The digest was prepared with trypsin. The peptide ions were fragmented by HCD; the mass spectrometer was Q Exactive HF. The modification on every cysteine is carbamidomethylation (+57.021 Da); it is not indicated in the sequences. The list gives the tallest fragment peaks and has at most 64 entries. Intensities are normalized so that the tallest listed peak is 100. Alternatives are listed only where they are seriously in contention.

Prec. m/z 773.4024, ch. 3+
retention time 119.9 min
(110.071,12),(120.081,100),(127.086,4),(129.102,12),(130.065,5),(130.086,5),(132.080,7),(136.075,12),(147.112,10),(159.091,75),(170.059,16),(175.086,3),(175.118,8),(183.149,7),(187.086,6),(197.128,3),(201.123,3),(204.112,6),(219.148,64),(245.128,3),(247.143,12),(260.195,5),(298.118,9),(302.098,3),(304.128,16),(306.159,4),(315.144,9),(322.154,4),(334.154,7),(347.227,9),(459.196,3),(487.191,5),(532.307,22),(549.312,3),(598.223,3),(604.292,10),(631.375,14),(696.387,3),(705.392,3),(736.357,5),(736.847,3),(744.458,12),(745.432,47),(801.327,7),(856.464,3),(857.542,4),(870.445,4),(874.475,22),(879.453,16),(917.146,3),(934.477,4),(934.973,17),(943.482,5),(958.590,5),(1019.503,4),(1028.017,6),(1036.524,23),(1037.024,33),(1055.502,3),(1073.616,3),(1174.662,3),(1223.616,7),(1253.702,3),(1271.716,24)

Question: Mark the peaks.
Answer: 147.112 = y1 +K, 260.195 = y2 +L, 347.227 = y3 +S, 532.307 = y5 +GQ, 631.375 = y6 +V, 744.458 = y7 +L, 857.542 = y8 +L, 958.590 = y9 +T, 1073.616 = y10 +D, 1174.662 = y11 +T, 1271.716 = y12 +P, 879.453 = y16++, 943.482 = y17++ +Q, 1036.524 = y18++ +W, 247.143 = b2 +FV, 129.102 = y1-H2O, 130.086 = y1-NH3, 1253.702 = y12-H2O, 870.445 = y16-H2O++, 934.477 = y17-H2O++, 934.973 = y17-NH3++, 1028.017 = y18-NH3++, 219.148 = a2, 201.123 = internal-SL, 315.144 = internal-WQ, 487.191 = internal-SFDH, 110.071 = Imm-H, 120.081 = Imm-F, 159.091 = Imm-W, 1037.024 = y18++ 13C

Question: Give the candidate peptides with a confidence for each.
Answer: FVWQSFDHPTDTLLVGQSLK
Match confidence: 99%
Close rivals: none

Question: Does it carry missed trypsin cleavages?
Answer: Count: 0.

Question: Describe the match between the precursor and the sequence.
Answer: The error is +4.8 ppm, given a calculated m/z of 773.3987.